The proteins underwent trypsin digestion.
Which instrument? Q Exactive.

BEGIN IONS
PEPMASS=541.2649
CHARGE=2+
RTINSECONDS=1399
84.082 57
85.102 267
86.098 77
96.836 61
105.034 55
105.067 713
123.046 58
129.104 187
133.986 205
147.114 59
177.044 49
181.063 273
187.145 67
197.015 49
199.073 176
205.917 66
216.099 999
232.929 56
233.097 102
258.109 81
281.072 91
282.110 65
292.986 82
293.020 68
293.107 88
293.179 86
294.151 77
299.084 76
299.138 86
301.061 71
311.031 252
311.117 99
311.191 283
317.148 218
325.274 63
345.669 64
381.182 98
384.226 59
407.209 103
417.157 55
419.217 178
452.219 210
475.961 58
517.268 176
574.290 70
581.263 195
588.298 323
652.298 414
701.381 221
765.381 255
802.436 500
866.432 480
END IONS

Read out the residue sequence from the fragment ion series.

Taking the precursor at m/z 541.2649 with its charge of 2+, we get a neutral mass of 1080.515 Da.

y-ion series, C-terminus onward, starting at 19.018 (water plus a proton):
y1 147.114: +128.096 = K
y2 294.151: +147.037 = M(+15.99)
y3 381.182: +87.031 = S
y4 452.219: +71.037 = A
y5 581.263: +129.044 = E
y6 652.298: +71.035 = A
y7 765.381: +113.083 = L/I
y8 866.432: +101.051 = T
Delta mass, final y ion to intact peptide (MH+): 215.09 = tentatively N + T, or Q + S, order unknown

b ions: N-terminus first, starting mass one proton (1.007):
b2 216.099: +215.092 = tentatively N + T, or Q + S, order unknown
b3 317.148: +101.049 = T

From these steps alone: (215.092 Da)TLAEASM[+15.9949]K. I and L are not distinguished.

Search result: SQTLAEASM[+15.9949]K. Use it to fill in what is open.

215.092 = SQ (calculated 215.091)
The peptide's calculated mass is 1080.512 Da.

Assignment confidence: near certain
Annotation:
- 147.11: y1
- 294.15: y2
- 381.18: y3
- 452.22: y4
- 581.26: y5
- 652.30: y6
- 765.38: y7
- 866.43: y8
- 216.10: b2
- 317.15: b3
- 129.10: y1-H2O
- 517.27: y5-CH4SO
- 588.30: y6-CH4SO
- 701.38: y7-CH4SO
- 802.44: y8-CH4SO
- 199.07: b2-NH3
- 299.14: b3-H2O
- 84.08: immonium K-NH3
- 86.10: immonium L/I